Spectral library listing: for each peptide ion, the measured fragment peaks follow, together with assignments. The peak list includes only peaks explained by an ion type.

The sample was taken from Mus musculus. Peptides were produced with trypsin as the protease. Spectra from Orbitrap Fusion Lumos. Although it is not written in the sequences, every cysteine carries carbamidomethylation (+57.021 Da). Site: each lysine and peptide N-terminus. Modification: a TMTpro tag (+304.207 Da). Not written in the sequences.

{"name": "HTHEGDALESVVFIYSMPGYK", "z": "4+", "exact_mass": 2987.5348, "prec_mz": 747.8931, "peak_list": {"104.053": [8, "immonium M"],"120.081": [33, "immonium F"],"136.076": [20, "immonium Y"],"155.082": [8, "PG internal"],"305.216": [4, "intact tag"],"384.734": [15, "y4++"],"451.322": [21, "y1"],"491.241": [17, "b6++"],"526.760": [32, "b7++"],"583.302": [29, "b8++"],"614.387": [11, "y2"],"647.823": [50, "b9++"],"671.407": [22, "y3"],"680.378": [4, "b3"],"682.334": [100, "b10-H2O++"],"691.339": [59, "b10++"],"731.869": [72, "b11-H2O++"],"740.874": [23, "b11++"],"768.460": [61, "y4"],"790.406": [30, "b12++"],"809.427": [3, "b4"],"863.946": [3, "b13++"],"981.482": [3, "b6"]}}
Posterior probability: 99%

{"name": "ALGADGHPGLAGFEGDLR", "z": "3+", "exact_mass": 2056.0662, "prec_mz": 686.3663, "peak_list": {"110.072": [100, "immonium H"],"112.088": [5, "immonium R-NH3"],"120.081": [9, "immonium F"],"155.082": [15, "PG internal"],"158.094": [5, "y1-NH3"],"167.094": [11, "GH-CO internal"],"175.120": [25, "y1"],"195.089": [6, "GH internal"],"268.167": [7, "PGL internal"],"271.178": [7, "y2-NH3"],"288.204": [67, "y2"],"305.217": [15, "intact tag"],"339.204": [5, "PGLA internal"],"348.257": [6, "a1"],"376.254": [15, "b1"],"460.251": [6, "y4"],"489.338": [7, "b2"],"540.796": [6, "b9++"],"546.366": [11, "b3"],"732.431": [24, "b5"],"789.448": [45, "b6"],"793.388": [17, "y7"],"864.420": [26, "y8"],"1034.538": [16, "y10"],"1131.578": [52, "y11"]}}
Posterior probability: 99%

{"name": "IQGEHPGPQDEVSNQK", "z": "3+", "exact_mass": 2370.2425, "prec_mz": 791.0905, "peak_list": {"110.072": [63, "immonium H"],"155.082": [12, "PG internal"],"226.120": [12, "PQ internal"],"305.216": [36, "intact tag"],"341.146": [15, "PQD internal"],"380.195": [21, "PGPQ internal"],"390.303": [16, "a1"],"418.299": [46, "b1"],"435.247": [29, "b5++"],"451.322": [48, "y1"],"495.220": [15, "PGPQD internal"],"546.360": [17, "b2"],"579.381": [21, "y2"],"603.380": [16, "b3"],"624.266": [10, "PGPQDE internal"],"676.406": [13, "y3-NH3"],"682.349": [14, "b10++"],"693.418": [17, "y3"],"704.429": [29, "a4"],"732.426": [100, "b4"],"780.461": [53, "y4"],"841.489": [46, "a5"],"869.473": [59, "b5"],"879.525": [16, "y5"],"1123.585": [15, "y7"],"1348.689": [14, "y9"]}}
Posterior probability: 99%

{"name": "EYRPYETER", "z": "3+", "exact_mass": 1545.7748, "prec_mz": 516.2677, "peak_list": {"102.055": [14, "immonium E"],"112.087": [24, "immonium R-NH3"],"136.076": [32, "immonium Y"],"158.093": [12, "y1-NH3"],"175.120": [78, "y1"],"233.131": [14, "PY-CO internal"],"261.125": [11, "PY internal"],"305.216": [8, "intact tag"],"405.211": [22, "y3"],"434.259": [38, "b1"],"534.255": [14, "y4"],"557.272": [37, "y8++"],"597.324": [11, "b2"],"736.394": [9, "b3-NH3"],"794.372": [100, "y6"],"1096.515": [20, "y8-NH3"]}}
Posterior probability: 99%

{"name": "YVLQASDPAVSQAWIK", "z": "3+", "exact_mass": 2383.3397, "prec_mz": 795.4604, "peak_list": {"101.072": [17, "immonium Q"],"141.103": [21, "PA-CO internal"],"159.092": [23, "immonium W"],"169.098": [34, "PA internal"],"216.099": [15, "SQ internal"],"268.167": [11, "PAV internal"],"287.136": [14, "QAS internal"],"305.216": [21, "intact tag"],"451.323": [100, "y1"],"468.281": [28, "b1"],"564.409": [56, "y2"],"567.349": [68, "b2"],"680.433": [59, "b3"],"750.487": [50, "y3"],"808.494": [42, "b4"],"821.530": [22, "y4"],"879.526": [28, "b5"],"966.565": [17, "b6"],"1036.619": [12, "y6"],"1081.590": [93, "b7"],"1249.676": [11, "b9"]}}
Posterior probability: 99%